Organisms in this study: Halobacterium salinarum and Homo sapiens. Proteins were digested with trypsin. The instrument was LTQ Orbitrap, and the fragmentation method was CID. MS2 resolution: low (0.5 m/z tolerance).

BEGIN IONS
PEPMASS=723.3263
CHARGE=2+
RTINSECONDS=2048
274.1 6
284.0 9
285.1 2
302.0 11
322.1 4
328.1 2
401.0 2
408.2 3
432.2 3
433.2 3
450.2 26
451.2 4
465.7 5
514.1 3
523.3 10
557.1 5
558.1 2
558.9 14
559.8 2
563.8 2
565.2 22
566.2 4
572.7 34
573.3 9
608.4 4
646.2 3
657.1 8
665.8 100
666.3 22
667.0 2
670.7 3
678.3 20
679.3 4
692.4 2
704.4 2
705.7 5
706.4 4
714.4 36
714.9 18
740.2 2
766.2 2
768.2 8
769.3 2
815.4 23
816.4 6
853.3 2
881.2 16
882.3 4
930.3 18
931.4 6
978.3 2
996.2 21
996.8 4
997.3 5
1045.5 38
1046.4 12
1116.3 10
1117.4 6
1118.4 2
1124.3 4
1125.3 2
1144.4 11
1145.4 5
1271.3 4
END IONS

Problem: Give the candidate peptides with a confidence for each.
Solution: DWVDDHLDQFR - almost certain, 99%

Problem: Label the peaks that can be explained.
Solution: 274.1 a2; 284.0 b2-H2O; 302.0 b2; 322.1 y2; 401.0 b3; 408.2 y6^2; 432.2 y3-H2O; 450.2 y3; 451.2 y3 iso1; 465.7 y7^2; 523.3 y8^2; 565.2 y4; 566.2 y4 iso1; 572.7 y9^2; 665.8 y10^2; 678.3 y5; 679.3 y5 iso1; 714.4 prec-H2O^2; 740.2 a6; 768.2 b6; 769.3 b6 iso1; 815.4 y6; 816.4 y6 iso1; 853.3 a7; 881.2 b7; 882.3 b7 iso1; 930.3 y7; 931.4 y7 iso1; 978.3 b8-H2O; 996.2 b8; 1045.5 y8; 1046.4 y8 iso1; 1124.3 b9; 1125.3 b9 iso1; 1144.4 y9; 1145.4 y9 iso1

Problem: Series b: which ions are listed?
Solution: b2, b3, b6, b7, b8 and b9.

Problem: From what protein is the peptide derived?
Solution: Probable thiosulfate sulfurtransferase (tssA, Q9HMT7, Halobacterium salinarum), residues 22 to 32 (shared; other genes: 1).

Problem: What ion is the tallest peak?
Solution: The peak at m/z 665.8 is y10^2: the last 10 residues (WVDDHLDQFR), charge 2+.